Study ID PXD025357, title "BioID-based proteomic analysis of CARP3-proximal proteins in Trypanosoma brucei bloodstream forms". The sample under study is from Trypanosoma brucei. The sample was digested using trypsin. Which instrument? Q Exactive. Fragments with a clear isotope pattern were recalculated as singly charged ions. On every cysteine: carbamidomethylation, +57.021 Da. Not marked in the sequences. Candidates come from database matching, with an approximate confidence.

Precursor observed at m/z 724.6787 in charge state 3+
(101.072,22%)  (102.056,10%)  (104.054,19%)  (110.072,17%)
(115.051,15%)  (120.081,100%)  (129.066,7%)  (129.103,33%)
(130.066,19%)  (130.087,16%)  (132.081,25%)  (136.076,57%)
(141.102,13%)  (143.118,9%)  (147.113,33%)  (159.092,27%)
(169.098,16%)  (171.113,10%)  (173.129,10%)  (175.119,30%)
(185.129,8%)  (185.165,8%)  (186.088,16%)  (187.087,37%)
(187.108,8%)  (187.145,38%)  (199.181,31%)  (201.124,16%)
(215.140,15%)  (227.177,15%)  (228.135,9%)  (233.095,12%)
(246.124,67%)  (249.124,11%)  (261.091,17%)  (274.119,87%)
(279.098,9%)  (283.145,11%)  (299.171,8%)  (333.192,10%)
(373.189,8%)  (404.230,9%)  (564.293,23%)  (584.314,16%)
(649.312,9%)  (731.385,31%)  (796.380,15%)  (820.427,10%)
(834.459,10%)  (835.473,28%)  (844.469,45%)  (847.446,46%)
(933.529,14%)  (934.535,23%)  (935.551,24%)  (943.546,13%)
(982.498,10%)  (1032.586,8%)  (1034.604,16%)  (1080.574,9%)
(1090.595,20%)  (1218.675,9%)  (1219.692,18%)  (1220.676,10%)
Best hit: SWMEFTNGEFVIFNHSVK - 0.90
Calculated mass: 2171.0146 Da | Matched intensity: 38% | Cleavages seen: 6 of 17 | Protein match: START domain-containing protein 10 (Tb03.27C5.510, Q57ZK9) | Location: 129-146 | Species: Trypanosoma brucei | Precursor neutral mass: 2171.014 Da
Peak labels: 147.11 is y1, 584.31 is y5, 731.39 is y6, 844.47 is y7, 943.55 is y8, 274.12 is b2, 129.10 is y1-H2O, 130.09 is y1-NH3, 246.12 is a2, 102.06 is E immonium, 104.05 is M immonium, 110.07 is H immonium, 120.08 is F immonium, 159.09 is W immonium